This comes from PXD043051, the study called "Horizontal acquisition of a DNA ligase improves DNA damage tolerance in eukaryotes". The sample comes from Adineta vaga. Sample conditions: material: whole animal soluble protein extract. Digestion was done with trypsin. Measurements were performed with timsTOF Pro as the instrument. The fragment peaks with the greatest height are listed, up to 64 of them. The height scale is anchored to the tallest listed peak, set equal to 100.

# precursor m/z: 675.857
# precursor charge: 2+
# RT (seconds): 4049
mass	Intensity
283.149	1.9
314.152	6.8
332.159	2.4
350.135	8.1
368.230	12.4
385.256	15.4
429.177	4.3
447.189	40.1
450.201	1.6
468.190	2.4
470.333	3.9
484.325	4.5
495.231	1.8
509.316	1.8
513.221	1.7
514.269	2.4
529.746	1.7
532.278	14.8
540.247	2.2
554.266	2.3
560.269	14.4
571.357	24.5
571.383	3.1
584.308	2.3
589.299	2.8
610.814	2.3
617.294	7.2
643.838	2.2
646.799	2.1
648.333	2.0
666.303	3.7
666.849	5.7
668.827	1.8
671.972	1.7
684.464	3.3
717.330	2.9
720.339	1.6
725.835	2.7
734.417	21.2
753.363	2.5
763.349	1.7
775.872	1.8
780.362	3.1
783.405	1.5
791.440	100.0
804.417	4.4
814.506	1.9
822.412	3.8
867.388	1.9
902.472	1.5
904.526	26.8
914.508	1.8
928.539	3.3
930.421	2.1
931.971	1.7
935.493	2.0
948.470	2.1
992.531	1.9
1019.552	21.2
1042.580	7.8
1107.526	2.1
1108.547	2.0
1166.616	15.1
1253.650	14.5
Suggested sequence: PSFDIGYSVPLR
Assignment confidence: confident, 99%
PTMs: none
Molecular formula: C63H95N15O18
Calculated mass: 1349.6980 Da
Share of listed intensity explained: 78%
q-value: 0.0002
Precursor neutral mass: 1349.699 Da
What each peak is:
b3-H2O: 314.15
b3: 332.16
SFD internal: 350.14
y3-NH3: 368.23
y3: 385.26
b4-H2O: 429.18
b4: 447.19
y4: 484.33
a5: 532.28
b5: 560.27
y5: 571.36
a6: 589.30
b6: 617.29
prec-H2O(2+): 666.85
y6: 734.42
b7: 780.36
y7: 791.44
b8: 867.39
y8: 904.53
y9: 1019.55
y10: 1166.62
y11: 1253.65